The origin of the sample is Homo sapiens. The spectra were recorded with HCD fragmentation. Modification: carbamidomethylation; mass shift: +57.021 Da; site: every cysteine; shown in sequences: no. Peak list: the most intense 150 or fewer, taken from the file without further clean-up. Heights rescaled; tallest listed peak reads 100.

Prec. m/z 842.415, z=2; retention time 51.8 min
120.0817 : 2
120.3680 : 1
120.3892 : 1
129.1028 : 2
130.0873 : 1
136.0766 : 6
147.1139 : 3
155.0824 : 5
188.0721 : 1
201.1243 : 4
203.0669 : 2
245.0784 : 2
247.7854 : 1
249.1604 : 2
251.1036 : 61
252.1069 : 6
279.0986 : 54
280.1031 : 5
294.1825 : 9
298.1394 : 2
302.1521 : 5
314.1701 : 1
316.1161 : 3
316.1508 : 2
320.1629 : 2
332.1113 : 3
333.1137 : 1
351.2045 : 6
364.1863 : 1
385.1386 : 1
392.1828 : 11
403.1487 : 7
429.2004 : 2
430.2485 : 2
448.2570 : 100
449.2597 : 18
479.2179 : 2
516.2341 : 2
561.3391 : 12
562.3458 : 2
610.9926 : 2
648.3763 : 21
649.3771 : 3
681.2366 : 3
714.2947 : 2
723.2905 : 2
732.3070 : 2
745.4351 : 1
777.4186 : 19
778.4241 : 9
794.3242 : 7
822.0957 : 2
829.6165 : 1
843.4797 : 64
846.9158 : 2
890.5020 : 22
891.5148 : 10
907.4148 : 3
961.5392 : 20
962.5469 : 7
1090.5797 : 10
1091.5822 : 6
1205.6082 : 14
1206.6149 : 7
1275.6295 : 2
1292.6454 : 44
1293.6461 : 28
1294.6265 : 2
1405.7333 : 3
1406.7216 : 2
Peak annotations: 147.1139 [y1]; 294.1825 [y2]; 351.2045 [y3]; 448.2570 [y4]; 561.3391 [y5]; 648.3763 [y6]; 777.4186 [y7]; 890.5020 [y8]; 961.5392 [y9]; 1090.5797 [y10]; 1205.6082 [y11]; 1292.6454 [y12]; 1405.7333 [y13]; 279.0986 [b2]; 392.1828 [b3]; 479.2179 [b4]; 723.2905 [b6]; 794.3242 [b7]; 907.4148 [b8]; 129.1028 [y1-H2O]; 130.0873 [y1-NH3]; 430.2485 [y4-H2O]; 1275.6295 [y12-NH3]; 251.1036 [a2]; 364.1863 [a3]; 155.0824 [internal PG]; 201.1243 [internal IS]; 203.0669 [internal SD]; 245.0784 [internal DE]; 298.1394 [internal ISD-H2O]; 302.1521 [internal PGF]; 314.1701 [internal EAL]; 316.1161 [internal DEA]; 316.1508 [internal ISD]; 332.1113 [internal SDE]; 403.1487 [internal SDEA]; 429.2004 [internal DEAL]; 120.0817 [Imm-F]; 136.0766 [Imm-Y]; 252.1069 [a2 isotope]; 280.1031 [b2 isotope]; 449.2597 [y4 isotope]; 562.3458 [y5 isotope]; 649.3771 [y6 isotope]; 778.4241 [y7 isotope]; 962.5469 [y9 isotope]; 1091.5822 [y10 isotope]; 1206.6149 [y11 isotope]; 1293.6461 [y12 isotope]
Candidate: DYISDEALESLPGFK (prob. 0.99)
Modifications: none
Elemental formula: C76H114N16O27
Calculated mass: 1682.8039 Da